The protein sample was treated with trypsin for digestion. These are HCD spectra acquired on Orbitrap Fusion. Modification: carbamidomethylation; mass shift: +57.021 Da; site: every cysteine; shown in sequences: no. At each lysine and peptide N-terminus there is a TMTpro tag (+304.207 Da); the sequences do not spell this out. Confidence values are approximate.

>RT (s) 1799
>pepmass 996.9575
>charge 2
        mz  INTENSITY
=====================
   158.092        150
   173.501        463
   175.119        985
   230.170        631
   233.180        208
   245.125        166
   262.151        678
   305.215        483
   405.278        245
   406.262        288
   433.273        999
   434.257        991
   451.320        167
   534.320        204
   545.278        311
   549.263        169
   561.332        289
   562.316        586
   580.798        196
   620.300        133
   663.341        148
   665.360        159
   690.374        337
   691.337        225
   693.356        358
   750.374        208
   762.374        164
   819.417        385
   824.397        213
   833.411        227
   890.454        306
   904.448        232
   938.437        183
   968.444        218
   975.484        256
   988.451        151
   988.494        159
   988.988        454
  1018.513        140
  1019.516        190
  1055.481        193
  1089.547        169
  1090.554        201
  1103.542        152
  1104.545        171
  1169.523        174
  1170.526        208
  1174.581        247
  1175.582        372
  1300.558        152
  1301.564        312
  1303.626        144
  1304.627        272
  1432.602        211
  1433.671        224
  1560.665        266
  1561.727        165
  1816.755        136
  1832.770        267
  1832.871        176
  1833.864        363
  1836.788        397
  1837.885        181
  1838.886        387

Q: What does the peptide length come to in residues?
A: Number of residues: 16.

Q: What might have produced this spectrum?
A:
1. EQMMNSSMSSGSGSLR: 0.98

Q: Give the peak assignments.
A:
ion	m/z
y1 +R	175.119
y7	663.341
y8 +S	750.374
y10 +SM	968.444
y11 +S	1055.481
y12 +N	1169.523
y13 +M	1300.558
b1 +E	434.257
b2 +Q	562.316
b3 +M	693.356
b4 +M	824.397
b5 +N	938.437
y1-NH3	158.092
a1	406.262
a2	534.320
a3	665.360
prec-NH3 2+	988.451
tag ion	305.215
y12 13C	1170.526

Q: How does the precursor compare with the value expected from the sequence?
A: Taking 996.9590 as the calculated m/z, the error equals -1.5 ppm.

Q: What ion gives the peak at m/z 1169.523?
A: It is y12 at m/z 1169.523: the last 12 residues (NSSMSSGSGSLR), charge 1+.